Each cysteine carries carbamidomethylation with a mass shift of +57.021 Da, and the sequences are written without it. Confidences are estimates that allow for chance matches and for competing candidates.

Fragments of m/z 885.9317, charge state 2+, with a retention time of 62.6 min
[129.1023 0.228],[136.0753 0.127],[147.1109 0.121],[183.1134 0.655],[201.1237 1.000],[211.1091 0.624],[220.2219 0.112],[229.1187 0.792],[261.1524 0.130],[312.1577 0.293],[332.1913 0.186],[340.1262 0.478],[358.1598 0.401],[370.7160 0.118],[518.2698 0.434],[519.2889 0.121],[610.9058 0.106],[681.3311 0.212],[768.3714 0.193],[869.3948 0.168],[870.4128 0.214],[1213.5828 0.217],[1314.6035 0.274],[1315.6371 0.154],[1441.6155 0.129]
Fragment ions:
147.1109	y1
261.1524	y2
332.1913	y3
518.2698	y4
681.3311	y5
768.3714	y6
1213.5828	y11
229.1187	b2
358.1598	b3
129.1023	y1-H2O
211.1091	b2-H2O
201.1237	a2
136.0753	Y immonium
Interpretation: EVEVTGSTVTSYWANK (confidence 0.99)
Calculated monoisotopic mass: 1769.8472 Da
Precursor mass error: +0.9 ppm
Cleavages seen: 9 of 15
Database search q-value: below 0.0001
Taxon: Streptococcus pneumoniae
Precursor neutral mass: 1769.849 Da
Order taken from the database: E1-V2, V4-T5, G6-T10

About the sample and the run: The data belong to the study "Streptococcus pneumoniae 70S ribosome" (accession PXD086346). Material from Streptococcus pneumoniae TIGR4 was analysed. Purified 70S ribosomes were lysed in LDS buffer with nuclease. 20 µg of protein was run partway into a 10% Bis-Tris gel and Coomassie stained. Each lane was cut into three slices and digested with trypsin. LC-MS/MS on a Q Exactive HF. Proteolysis: trypsin. The peptides were measured on Q Exactive HF.